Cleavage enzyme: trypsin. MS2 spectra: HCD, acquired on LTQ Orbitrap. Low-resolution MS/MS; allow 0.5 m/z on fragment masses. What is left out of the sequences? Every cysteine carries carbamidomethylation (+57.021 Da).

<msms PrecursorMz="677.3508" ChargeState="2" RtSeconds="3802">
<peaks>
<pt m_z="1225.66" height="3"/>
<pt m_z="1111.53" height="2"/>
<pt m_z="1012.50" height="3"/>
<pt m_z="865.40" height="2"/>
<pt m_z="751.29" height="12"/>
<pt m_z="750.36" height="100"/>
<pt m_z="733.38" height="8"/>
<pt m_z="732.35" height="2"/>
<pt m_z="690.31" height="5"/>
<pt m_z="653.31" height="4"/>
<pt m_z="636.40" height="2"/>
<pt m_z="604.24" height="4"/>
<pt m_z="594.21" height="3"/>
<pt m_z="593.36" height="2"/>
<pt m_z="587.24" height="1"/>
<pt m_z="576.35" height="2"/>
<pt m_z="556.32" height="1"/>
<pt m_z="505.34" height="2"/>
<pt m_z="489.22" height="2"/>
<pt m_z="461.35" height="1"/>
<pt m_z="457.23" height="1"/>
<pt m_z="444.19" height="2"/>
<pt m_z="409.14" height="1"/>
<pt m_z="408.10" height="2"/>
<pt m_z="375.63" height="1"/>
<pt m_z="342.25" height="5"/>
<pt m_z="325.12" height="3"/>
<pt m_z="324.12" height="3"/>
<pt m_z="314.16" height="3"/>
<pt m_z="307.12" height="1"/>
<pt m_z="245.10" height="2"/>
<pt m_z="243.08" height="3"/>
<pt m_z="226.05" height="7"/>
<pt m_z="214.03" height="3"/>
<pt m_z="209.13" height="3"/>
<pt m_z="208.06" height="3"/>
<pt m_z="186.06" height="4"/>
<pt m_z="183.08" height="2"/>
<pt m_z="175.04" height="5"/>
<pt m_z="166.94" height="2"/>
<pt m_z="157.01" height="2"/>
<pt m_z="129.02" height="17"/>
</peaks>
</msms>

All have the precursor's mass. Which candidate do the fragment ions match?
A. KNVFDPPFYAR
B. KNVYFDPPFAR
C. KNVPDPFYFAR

KNVFDPPFYAR, labeled A.

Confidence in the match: 99%
Ions assigned:
- 175.04: y1
- 226.05: b2-NH3
- 243.08: b2
- 314.16: a3
- 324.12: b3-H2O
- 342.25: b3
- 489.22: b4
- 587.24: b5-NH3
- 604.24: b5
- 653.31: y5
- 732.35: y6-H2O
- 733.38: y6-NH3
- 750.36: y6
- 751.29: y6 iso1
- 1012.50: y8
- 1225.66: y10